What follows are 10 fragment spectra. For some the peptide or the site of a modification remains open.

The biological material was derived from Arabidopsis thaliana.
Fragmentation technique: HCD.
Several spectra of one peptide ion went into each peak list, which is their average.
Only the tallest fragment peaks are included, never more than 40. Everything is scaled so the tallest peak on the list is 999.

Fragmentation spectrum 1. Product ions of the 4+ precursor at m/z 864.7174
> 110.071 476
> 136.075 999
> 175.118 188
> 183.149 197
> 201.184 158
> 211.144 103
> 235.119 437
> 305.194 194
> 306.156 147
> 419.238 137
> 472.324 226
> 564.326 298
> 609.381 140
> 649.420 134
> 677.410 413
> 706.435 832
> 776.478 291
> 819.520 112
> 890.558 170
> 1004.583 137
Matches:
#1 [iTRAQ8plex]-TTGIVLDSGDGVSHTVPIYEGYALPHAILR (0.80)
#2 [iTRAQ8plex]-TTGIVLDSGDGVSHTVPIYEGFSLPHAILR (0.10)
More than one peptide fits the precursor and some of the fragments.
Annotation for the first candidate: 175.12 y1, 472.32 y4, 609.38 y5, 305.19 y5++, 706.44 y6, 819.52 y7, 890.56 y8, 564.33 b3, 677.41 b4, 776.48 b5, 1004.58 b7, 649.42 a4, 183.15 int PI-CO, 211.14 int PI, 235.12 int PH, 306.16 int PHA, 419.24 int ALPH, 110.07 Imm-H, 136.08 Imm-Y

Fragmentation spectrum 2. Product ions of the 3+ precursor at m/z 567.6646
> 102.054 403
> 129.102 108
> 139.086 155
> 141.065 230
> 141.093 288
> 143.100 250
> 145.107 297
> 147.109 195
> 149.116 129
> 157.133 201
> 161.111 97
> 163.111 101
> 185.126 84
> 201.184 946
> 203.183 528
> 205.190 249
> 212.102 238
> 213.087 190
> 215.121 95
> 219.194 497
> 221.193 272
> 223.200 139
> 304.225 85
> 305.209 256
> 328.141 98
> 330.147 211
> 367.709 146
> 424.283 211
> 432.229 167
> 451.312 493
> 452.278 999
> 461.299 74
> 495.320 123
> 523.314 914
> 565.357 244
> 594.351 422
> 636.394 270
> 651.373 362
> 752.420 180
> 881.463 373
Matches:
#1 [iTRAQ8plex]-FAAGTEAIANK[iTRAQ8plex] (0.99)
Modifications: an iTRAQ 8-plex tag on the N-terminus and an iTRAQ 8-plex tag on K11; Source protein: Phosphoglycerate kinase 1, chloroplastic (PGK1, Q9LD57)
Annotation: 451.31 y1, 565.36 y2, 636.39 y3, 452.28 b1, 523.31 b2, 594.35 b3, 651.37 b4, 752.42 b5, 881.46 b6, 424.28 a1, 495.32 a2, 157.13 int AI-CO, 185.13 int AI, 102.05 Imm-E, 305.21 tag ion

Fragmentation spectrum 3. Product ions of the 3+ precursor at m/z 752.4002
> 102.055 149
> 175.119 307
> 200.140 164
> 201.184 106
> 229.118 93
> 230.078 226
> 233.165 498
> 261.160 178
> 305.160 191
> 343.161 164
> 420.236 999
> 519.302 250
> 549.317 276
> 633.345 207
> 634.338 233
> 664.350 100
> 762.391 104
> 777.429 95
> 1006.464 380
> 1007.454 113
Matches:
#1 [iTRAQ8plex]-DVNEQ[Deamidated]DVLLFIDNIFR (0.90)
#2 [iTRAQ8plex]-DVN[Deamidated]EQDVLLFIDNIFR (0.10)
The site of the modification is ambiguous.
Modifications: an iTRAQ 8-plex tag on the N-terminus and deamidation on Q5; Source protein: ATP synthase subunit beta, chloroplastic (atpB, P19366)
Annotation for the first candidate: 175.12 y1, 549.32 y4, 664.35 y5, 777.43 y6, 420.24 b1, 519.30 b2, 633.35 b3, 762.39 b4, 1006.46 b6, 305.16 y2-NH3, 229.12 int ID, 230.08 int DN, 233.17 int LF-CO, 261.16 int LF, 343.16 int VNE, 102.06 Imm-E, 1007.45 b6 isotope

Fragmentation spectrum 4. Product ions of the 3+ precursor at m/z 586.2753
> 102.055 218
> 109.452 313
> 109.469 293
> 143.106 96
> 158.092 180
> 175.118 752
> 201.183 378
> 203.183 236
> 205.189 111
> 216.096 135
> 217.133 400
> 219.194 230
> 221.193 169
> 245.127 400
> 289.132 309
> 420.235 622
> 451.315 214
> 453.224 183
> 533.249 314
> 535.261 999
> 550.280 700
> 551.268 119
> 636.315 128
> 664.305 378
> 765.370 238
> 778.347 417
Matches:
#1 [iTRAQ8plex]-DDENVN[Deamidated]SQPFMR (0.90)
#2 [iTRAQ8plex]-DDENVNSQ[Deamidated]PFMR (0.05)
The site of the modification is ambiguous.
Modifications: an iTRAQ 8-plex tag on the N-terminus and deamidation on N6
Annotation for the first candidate: 175.12 y1, 453.22 y3, 550.28 y4, 765.37 y6, 420.24 b1, 535.26 b2, 664.31 b3, 778.35 b4, 158.09 y1-NH3, 289.13 y2-NH3, 533.25 y4-NH3, 636.32 a3, 216.10 int SQ, 217.13 int PF-CO, 245.13 int PF, 102.06 Imm-E

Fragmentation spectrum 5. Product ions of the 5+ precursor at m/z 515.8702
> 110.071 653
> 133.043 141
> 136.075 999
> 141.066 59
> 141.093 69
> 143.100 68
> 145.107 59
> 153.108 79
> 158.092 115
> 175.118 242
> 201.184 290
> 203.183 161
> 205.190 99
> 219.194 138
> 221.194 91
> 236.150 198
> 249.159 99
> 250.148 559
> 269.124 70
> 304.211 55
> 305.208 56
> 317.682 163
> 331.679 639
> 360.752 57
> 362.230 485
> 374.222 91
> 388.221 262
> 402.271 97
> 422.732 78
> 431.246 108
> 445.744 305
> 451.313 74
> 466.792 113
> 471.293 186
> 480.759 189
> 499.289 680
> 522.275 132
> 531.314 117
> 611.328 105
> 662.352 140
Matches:
#1 [iTRAQ8plex]-GHYLNATAGTC[Carbamidomethyl]EEM[Oxidation]IK[iTRAQ8plex]R (0.99)
Modifications: an iTRAQ 8-plex tag on the N-terminus, carbamidomethylation on C11, oxidation on M14 and an iTRAQ 8-plex tag on K16
Annotation: 175.12 y1, 304.21 y2++, 360.75 y3++, 362.23 b1, 499.29 b2, 250.15 b2++, 662.35 b3, 331.68 b3++, 388.22 b4++, 480.76 b6++, 158.09 y1-NH3, 522.28 b7-H2O++, 471.29 a2, 110.07 Imm-H, 133.04 Imm-C(cam), 136.08 Imm-Y, 305.21 tag ion

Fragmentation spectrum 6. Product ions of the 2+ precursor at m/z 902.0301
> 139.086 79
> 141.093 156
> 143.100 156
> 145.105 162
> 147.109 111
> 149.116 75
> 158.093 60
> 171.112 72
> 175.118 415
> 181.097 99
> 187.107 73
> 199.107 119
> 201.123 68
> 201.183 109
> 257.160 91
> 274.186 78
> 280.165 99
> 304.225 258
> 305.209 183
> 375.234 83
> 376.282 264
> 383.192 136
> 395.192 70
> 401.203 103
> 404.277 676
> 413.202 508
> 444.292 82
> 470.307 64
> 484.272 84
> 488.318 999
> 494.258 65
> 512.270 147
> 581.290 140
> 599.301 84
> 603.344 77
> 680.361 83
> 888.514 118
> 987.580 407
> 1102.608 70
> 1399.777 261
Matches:
#1 [iTRAQ8plex]-VPTVDVSVVDLTVR (0.99)
Modifications: an iTRAQ 8-plex tag on the N-terminus
Annotation: 175.12 y1, 274.19 y2, 375.23 y3, 488.32 y4, 603.34 y5, 888.51 y8, 987.58 y9, 1102.61 y10, 1399.78 y13, 404.28 b1, 158.09 y1-NH3, 257.16 y2-NH3, 470.31 y4-H2O, 376.28 a1, 171.11 int PT-CO, 181.10 int PT-H2O, 187.11 int VS, 199.11 int PT, 201.12 int TV, 401.20 int VDVS, 413.20 int PTVD, 512.27 int PTVDV, 599.30 int PTVDVS, 305.21 tag ion

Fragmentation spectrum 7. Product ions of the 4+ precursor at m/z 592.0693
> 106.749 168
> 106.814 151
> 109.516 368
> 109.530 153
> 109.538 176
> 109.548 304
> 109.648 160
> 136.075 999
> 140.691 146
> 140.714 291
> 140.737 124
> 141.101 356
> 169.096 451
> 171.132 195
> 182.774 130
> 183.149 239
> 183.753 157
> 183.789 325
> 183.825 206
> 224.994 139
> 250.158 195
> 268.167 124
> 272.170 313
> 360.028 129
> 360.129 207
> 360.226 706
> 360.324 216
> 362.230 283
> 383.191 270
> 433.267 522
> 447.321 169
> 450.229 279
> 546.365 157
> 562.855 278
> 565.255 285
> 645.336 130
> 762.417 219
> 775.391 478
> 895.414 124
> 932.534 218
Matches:
#1 [iTRAQ8plex]-QISELGIYPAVDPLDSTSR (0.90)
Modifications: an iTRAQ 8-plex tag on the N-terminus
Annotation: 450.23 y4, 565.26 y5, 775.39 y7, 433.27 b1, 762.42 b4, 932.53 b6, 268.17 int PAV, 383.19 int PAVD, 136.08 Imm-Y

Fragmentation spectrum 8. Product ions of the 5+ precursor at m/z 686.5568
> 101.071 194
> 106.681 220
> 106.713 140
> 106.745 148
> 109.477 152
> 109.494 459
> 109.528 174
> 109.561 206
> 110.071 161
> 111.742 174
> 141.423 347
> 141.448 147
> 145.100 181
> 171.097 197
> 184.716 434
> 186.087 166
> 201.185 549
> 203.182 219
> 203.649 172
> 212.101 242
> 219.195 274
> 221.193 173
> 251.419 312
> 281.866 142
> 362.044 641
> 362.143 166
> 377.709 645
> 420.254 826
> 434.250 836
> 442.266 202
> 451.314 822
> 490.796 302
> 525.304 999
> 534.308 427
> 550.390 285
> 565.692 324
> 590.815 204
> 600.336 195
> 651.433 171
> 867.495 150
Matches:
#1 [iTRAQ8plex]-HTGPGILSMANAGPNTN[Deamidated]GSQFFIC[Carbamidomethyl]TVK[iTRAQ8plex] (0.55)
#2 [iTRAQ8plex]-HTGPGILSMAN[Deamidated]AGPNTNGSQFFIC[Carbamidomethyl]TVK[iTRAQ8plex] (0.15)
#3 [iTRAQ8plex]-HTGPGILSMANAGPN[Deamidated]TNGSQFFIC[Carbamidomethyl]TVK[iTRAQ8plex] (0.10)
#4 [iTRAQ8plex]-HTGPGILSMANAGPNTNGSQ[Deamidated]FFIC[Carbamidomethyl]TVK[iTRAQ8plex] (0.10)
The site of the modification is ambiguous.
Source protein: Peptidyl-prolyl cis-trans isomerase CYP20-3, chloroplastic (CYP20-3, P34791)
Annotation for the first candidate: 451.31 y1, 550.39 y2, 651.43 y3, 442.27 b1, 600.34 b3, 377.71 b5++, 867.50 b6, 434.25 b6++, 490.80 b7++, 534.31 b8++, 525.30 b2-H2O, 590.82 b9-H2O++, 186.09 int AN, 212.10 int PN, 101.07 Imm-Q, 110.07 Imm-H

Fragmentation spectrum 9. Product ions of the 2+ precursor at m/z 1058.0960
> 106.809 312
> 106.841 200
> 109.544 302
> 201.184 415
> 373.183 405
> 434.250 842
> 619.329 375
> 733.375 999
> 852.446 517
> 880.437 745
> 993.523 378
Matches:
#1 [iTRAQ8plex]-EANNFLWPFQLK[iTRAQ8plex] (0.90)
Modifications: an iTRAQ 8-plex tag on the N-terminus and an iTRAQ 8-plex tag on K12
Annotation: 434.25 b1, 619.33 b3, 733.38 b4, 880.44 b5, 993.52 b6, 852.45 a5, 373.18 int PFQ

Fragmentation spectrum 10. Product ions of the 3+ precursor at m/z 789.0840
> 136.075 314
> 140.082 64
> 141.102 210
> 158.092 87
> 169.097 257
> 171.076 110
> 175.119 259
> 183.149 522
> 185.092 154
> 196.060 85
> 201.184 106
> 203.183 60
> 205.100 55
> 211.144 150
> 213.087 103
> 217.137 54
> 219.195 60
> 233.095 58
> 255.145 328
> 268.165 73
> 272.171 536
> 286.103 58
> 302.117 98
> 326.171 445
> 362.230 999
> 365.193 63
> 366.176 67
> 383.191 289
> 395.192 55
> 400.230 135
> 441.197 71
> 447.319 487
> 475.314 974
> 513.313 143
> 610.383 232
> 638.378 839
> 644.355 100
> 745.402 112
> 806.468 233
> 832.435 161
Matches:
#1 [iTRAQ8plex]-GIYPAVDPLDSTSTMLQPR (0.99)
Modifications: an iTRAQ 8-plex tag on the N-terminus; Source protein: ATP synthase subunit beta, chloroplastic (atpB, P19366)
Annotation: 175.12 y1, 272.17 y2, 400.23 y3, 513.31 y4, 644.36 y5, 745.40 y6, 832.44 y7, 362.23 b1, 475.31 b2, 638.38 b3, 806.47 b5, 158.09 y1-NH3, 255.15 y2-NH3, 447.32 a2, 610.38 a3, 141.10 int PA-CO, 169.10 int PA, 183.15 int PL-CO, 185.09 int DP-CO, 205.10 int TM-CO, 211.14 int PL, 213.09 int DP, 233.10 int TM, 268.17 int PAV, 326.17 int DPL, 383.19 int PAVD, 441.20 int DPLD, 136.08 Imm-Y